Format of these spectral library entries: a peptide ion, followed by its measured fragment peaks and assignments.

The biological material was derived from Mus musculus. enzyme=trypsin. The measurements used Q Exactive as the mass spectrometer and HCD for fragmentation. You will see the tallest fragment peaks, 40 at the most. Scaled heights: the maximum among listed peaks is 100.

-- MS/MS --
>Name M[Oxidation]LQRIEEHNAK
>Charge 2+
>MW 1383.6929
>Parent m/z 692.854
# m/z | Intensity | assignment
96.901 | 4 | 
110.072 | 4 | immonium H
129.103 | 4 | y1-H2O
136.062 | 17 | 
136.075 | 4 | 
147.113 | 5 | y1
152.057 | 5 | 
173.129 | 12 | 
201.124 | 6 | y2-NH3
332.194 | 16 | y3
348.075 | 5 | 
441.216 | 5 | 
469.254 | 7 | y4
510.057 | 4 | 
527.762 | 6 | 
535.768 | 4 | 
542.065 | 5 | 
552.787 | 5 | 
584.285 | 37 | b9^2+
585.278 | 6 | 
587.808 | 7 | 
589.295 | 5 | 
596.812 | 4 | 
619.804 | 21 | b10^2+
625.819 | 4 | 
628.817 | 4 | 
643.329 | 3 | 
643.839 | 4 | 
652.342 | 23 | 
660.856 | 100 | p-CH4SO^2+
683.849 | 12 | p-H2O^2+
684.346 | 19 | p-NH3^2+
738.446 | 4 | 
787.415 | 4 | b6
856.730 | 4 | 
880.422 | 6 | 
881.416 | 11 | 
916.451 | 14 | b7
1053.516 | 7 | b8
1298.638 | 4 | 
Assignment confidence: very high, 99%

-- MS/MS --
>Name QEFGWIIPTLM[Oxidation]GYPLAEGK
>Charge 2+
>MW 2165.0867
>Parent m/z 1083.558
# m/z | Intensity | assignment
159.092 | 12 | immonium W
204.135 | 5 | y2
212.104 | 3 | 
228.681 | 3 | 
230.114 | 5 | a2
244.110 | 5 | GW internal
258.109 | 12 | b2
391.176 | 9 | FGW internal
404.215 | 3 | y4
405.177 | 8 | b3
445.173 | 8 | b4-NH3
462.199 | 5 | b4
502.211 | 5 | 
504.260 | 3 | FGWI internal
603.254 | 11 | 
614.356 | 32 | y6
620.285 | 7 | a5
631.251 | 26 | b5-NH3
646.833 | 8 | y12^2+
648.279 | 12 | b5
679.312 | 5 | PTLM[Oxidation]GY internal
716.340 | 3 | 
733.367 | 6 | a6
743.351 | 6 | b6-H2O
744.340 | 12 | b6-NH3
761.365 | 19 | b6
834.434 | 7 | y8
856.442 | 9 | b7-H2O
857.428 | 6 | b7-NH3
874.447 | 10 | b7
981.470 | 6 | y9
1074.551 | 8 | p-H2O^2+
1089.526 | 5 | 
1228.663 | 28 | y12-CH4SO
1274.648 | 5 | y12-H2O
1292.660 | 100 | y12
1341.745 | 7 | y13-CH4SO
1405.746 | 26 | y13
1454.828 | 6 | y14-CH4SO
1518.836 | 12 | y14
Assignment confidence: high, 90%

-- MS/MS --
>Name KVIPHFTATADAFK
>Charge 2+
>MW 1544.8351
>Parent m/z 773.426
# m/z | Intensity | assignment
110.072 | 5 | immonium H
120.081 | 7 | immonium F
126.056 | 7 | 
129.103 | 20 | y1-H2O
130.086 | 5 | y1-NH3
147.113 | 11 | y1
157.134 | 5 | 
195.113 | 5 | 
197.165 | 18 | 
235.120 | 11 | 
294.182 | 7 | y2
313.261 | 7 | a3
323.245 | 14 | b3-H2O
341.256 | 27 | b3
365.220 | 8 | y3
554.777 | 18 | y10^2+
603.302 | 28 | y11^2+
626.840 | 6 | b12^2+
646.347 | 10 | 
646.681 | 10 | 
659.843 | 10 | y12^2+
678.697 | 27 | 
679.031 | 30 | 
679.365 | 10 | 
705.707 | 5 | 
711.048 | 70 | 
711.382 | 100 | 
711.717 | 57 | 
824.417 | 9 | y8
920.495 | 6 | 
969.014 | 28 | 
971.484 | 12 | y9
1017.544 | 31 | 
1059.485 | 6 | 
1066.069 | 9 | 
1066.572 | 14 | 
1108.546 | 8 | y10
1181.635 | 6 | b11
1205.598 | 65 | y11
1252.667 | 5 | b12
Assignment confidence: very high, 99%